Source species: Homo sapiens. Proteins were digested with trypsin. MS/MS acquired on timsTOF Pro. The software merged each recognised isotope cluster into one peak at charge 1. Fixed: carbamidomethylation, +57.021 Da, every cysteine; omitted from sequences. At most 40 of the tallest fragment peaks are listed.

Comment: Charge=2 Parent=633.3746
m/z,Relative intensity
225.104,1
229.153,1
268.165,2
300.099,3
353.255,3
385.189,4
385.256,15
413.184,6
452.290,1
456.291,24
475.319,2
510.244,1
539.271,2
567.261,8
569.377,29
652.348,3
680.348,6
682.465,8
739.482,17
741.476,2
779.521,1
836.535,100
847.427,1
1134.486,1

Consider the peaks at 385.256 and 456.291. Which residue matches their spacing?
The match is alanine (A): gap 71.035, residue mass 71.037.

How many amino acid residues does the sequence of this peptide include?
The peptide is 12 residues long.

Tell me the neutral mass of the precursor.
1264.735 Da, calculated as (m/z − 1.00728) × 2.

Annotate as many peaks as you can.
y3+ +PLR at 385.256, y4+ +A at 456.291, y5+ +L at 569.377, y6+ +L at 682.465, y7+ +G at 739.482, y8+ +P at 836.535, b3-NH3+ at 300.099, b4-NH3+ at 413.184, b6-NH3+ at 567.261, b7-NH3+ at 680.348, int LPG at 268.165, int PGLLA at 452.290

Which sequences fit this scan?
QGMLPGLLAPLR, confident, 99%

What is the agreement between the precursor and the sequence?
Referenced to the computed m/z of 633.3736, the error is +1.6 ppm.

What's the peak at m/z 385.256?
The m/z 385.256 peak is y3+, meaning the last 3 residues (PLR), charge 1+.